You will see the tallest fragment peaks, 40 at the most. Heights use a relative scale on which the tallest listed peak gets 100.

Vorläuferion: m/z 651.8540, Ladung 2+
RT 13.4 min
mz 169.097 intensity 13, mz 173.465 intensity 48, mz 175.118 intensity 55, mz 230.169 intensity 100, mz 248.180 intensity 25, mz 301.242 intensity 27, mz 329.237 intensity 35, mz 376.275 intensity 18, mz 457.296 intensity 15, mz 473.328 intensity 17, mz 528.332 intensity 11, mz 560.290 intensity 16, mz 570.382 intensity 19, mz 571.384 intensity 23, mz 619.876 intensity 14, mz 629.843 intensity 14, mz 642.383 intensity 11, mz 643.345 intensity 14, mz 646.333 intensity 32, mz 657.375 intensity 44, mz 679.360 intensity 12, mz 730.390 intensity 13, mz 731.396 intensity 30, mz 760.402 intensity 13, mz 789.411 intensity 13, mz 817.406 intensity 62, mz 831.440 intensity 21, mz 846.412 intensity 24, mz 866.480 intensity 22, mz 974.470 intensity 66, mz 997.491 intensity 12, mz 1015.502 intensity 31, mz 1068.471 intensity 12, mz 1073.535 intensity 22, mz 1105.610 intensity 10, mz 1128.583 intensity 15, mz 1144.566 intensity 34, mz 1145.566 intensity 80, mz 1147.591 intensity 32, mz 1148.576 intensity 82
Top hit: [+229.1629]-VQAEC[+57.0215]PTLR (near certain)
Elemental formula: C52[13C]4H96N15[15N]O17S
Theoretical neutral mass: 1301.6965 Da
Precursor error: -2.3 ppm
Backbone bonds with an ion: 7 of 8
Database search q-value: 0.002
Species: Chaetomium thermophilum
Cleavage: one end was not made by the enzyme
Order taken from the database: P6-T7
Fragment assignments: 175.118 is y1 | 230.169 is whole tag | 301.242 is a1 | 329.237 is b1 | 457.296 is b2 | 528.332 is b3 | 643.345 is precursor-NH3²⁺ | 646.333 is y5 | 657.375 is b4 | 789.411 is a5 | 817.406 is b5 | 846.412 is y7 | 974.470 is y8 | 997.491 is b7-H2O | 1015.502 is b7 | 1128.583 is b8

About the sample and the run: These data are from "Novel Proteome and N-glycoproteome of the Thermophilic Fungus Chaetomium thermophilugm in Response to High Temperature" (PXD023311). Sample species: Thermochaetoides thermophila. Sample conditions: strain: CGMCC 3.17990; material: mycelium; medium: CCM medium; time: 3 days growth; temperature: 30, 50 and 55 °C mixed in one TMT set; fraction: 18. Proteins were subjected to digestion with trypsin. The fragmentation method was HCD, and the measurements were made on Q Exactive Plus.